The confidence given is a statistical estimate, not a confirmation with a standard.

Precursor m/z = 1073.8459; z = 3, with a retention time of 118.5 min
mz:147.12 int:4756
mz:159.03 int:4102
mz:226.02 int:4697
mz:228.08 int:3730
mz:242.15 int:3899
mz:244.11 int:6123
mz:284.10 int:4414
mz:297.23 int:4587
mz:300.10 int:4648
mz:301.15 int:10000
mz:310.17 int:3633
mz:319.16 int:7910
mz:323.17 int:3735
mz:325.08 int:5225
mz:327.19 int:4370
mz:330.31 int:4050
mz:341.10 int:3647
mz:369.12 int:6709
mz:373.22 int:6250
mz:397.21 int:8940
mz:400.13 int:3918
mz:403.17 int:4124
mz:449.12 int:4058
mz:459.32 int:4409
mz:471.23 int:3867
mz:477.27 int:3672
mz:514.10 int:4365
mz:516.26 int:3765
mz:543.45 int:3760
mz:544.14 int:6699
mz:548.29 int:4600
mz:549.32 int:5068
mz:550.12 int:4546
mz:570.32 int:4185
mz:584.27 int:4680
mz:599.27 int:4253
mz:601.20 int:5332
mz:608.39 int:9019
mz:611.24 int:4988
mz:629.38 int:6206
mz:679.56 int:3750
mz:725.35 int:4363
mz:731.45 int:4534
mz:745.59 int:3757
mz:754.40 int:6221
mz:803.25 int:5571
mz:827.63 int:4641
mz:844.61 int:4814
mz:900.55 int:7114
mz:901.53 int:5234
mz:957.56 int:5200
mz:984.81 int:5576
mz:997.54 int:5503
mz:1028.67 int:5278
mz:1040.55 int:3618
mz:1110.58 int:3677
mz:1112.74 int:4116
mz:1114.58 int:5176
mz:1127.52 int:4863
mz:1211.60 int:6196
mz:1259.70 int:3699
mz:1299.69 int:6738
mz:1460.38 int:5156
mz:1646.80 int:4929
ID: (cam)-KDPEGLFLQDNIVAEFSVDENGHMSATAK (very low)
Measured neutral mass: 3218.516 Da
Fragment annotation: 147.12 [y1] | 301.15 [b2] | 319.16 [y3] | 477.27 [y5] | 543.45 [b9 2+] | 584.27 [b5] | 608.39 [y6] | 745.59 [y7] | 844.61 [b7] | 957.56 [b8] | 1259.70 [y12] | 1460.38 [y27 2+]

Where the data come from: Proteins were cut into peptides with trypsin. Peptide fragmentation: HCD. MS2 resolution: low (0.5 m/z tolerance).